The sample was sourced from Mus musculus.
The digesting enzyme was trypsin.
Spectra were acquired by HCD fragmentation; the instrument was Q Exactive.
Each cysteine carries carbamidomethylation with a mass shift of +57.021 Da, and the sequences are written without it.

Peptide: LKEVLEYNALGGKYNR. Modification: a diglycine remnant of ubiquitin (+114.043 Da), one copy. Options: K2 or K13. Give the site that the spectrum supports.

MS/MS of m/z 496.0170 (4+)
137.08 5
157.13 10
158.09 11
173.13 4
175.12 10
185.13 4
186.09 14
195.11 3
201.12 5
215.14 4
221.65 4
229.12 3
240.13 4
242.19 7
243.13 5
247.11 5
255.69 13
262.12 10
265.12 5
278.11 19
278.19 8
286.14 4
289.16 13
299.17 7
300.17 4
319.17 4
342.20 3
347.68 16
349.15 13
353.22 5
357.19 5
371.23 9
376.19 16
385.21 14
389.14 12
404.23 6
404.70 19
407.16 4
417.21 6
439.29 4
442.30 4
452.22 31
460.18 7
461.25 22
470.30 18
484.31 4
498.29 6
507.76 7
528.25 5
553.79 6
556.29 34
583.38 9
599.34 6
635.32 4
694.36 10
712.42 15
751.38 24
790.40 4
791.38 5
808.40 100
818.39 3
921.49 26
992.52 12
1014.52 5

The ions y5+ at 751.38, y6+ at 808.40 and y7+ at 921.49 fit K13 and not K2. The modified residue is K13: LKEVLEYNALGGK[+114.0429]YNR.

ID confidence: 99%
Ion assignments:
AL-CO internal: 157.13
y1-NH3+: 158.09
y1+: 175.12
AL internal: 185.13
NA internal: 186.09
EV-CO internal: 201.12
LE-CO internal: 215.14
EV internal: 229.12
b2+: 242.19
LE internal: 243.13
YN internal: 278.11
y2+: 289.16
NAL internal: 299.17
EVL internal: 342.20
y4++: 347.68
YNA internal: 349.15
b3-H2O+: 353.22
GGK[+114.0429] internal: 357.19
b3+: 371.23
y5++: 376.19
EYN-H2O internal: 389.14
y6++: 404.70
EYN internal: 407.16
a4+: 442.30
y3+: 452.22
y7++: 461.25
b4+: 470.30
y9++: 553.79
b5+: 583.38
y10++: 635.32
y4+: 694.36
b6+: 712.42
y5+: 751.38
y6-NH3+: 791.38
y6+: 808.40
y7+: 921.49
y8+: 992.52